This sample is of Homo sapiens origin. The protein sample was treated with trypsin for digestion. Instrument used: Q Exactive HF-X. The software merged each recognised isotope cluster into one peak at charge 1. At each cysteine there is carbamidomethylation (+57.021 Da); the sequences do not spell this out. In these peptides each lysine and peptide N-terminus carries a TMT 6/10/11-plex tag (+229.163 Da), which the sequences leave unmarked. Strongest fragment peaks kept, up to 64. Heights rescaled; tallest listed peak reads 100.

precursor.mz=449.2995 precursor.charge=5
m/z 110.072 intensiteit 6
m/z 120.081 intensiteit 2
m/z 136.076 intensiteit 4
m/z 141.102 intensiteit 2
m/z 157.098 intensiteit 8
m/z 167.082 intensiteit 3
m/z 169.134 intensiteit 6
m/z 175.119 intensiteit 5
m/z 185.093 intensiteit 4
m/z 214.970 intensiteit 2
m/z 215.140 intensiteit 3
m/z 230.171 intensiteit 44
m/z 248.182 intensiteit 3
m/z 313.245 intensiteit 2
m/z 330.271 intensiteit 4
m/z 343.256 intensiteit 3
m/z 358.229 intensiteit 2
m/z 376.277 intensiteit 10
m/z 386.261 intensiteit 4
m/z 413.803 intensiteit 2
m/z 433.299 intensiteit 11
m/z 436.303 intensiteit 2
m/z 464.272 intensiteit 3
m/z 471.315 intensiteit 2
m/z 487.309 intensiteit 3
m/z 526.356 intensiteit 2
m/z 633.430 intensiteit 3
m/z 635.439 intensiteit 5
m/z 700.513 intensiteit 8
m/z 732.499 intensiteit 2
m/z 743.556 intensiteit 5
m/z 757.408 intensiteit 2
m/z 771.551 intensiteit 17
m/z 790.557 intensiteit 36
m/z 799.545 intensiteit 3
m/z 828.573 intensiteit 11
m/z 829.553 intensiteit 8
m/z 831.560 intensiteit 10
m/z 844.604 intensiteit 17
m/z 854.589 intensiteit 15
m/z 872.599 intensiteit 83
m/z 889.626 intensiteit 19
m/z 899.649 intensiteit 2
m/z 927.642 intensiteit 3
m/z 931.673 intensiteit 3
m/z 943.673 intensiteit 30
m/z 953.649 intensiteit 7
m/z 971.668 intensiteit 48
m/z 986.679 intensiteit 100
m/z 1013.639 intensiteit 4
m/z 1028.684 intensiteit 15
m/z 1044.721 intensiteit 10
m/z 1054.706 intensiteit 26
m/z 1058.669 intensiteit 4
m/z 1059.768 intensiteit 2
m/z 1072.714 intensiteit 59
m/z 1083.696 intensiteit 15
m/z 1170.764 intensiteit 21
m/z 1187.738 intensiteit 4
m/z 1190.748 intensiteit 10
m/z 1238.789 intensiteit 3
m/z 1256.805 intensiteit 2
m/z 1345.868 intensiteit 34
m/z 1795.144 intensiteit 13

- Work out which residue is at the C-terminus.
  K, that is, lysine.

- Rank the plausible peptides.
  1. LKATVTPSPVKGK: 99%

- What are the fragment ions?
  - y1, 376.28
- y2, 433.30
- y3, 790.56
- y4, 889.63
- y5, 986.68
- y7, 1170.76
- b1, 343.26
- b2, 700.51
- b3, 771.55
- b4, 872.60
- b5, 971.67
- b6, 1072.71
- b8, 1256.81
- b4-18, 854.59
- b5-18, 953.65
- b6-18, 1054.71
- b8-18, 1238.79
- a3, 743.56
- a4, 844.60
- a5, 943.67
- a6, 1044.72
- internal-PS-28, 157.10
- internal-PS-18, 167.08
- internal-PS, 185.09
- whole tag, 230.17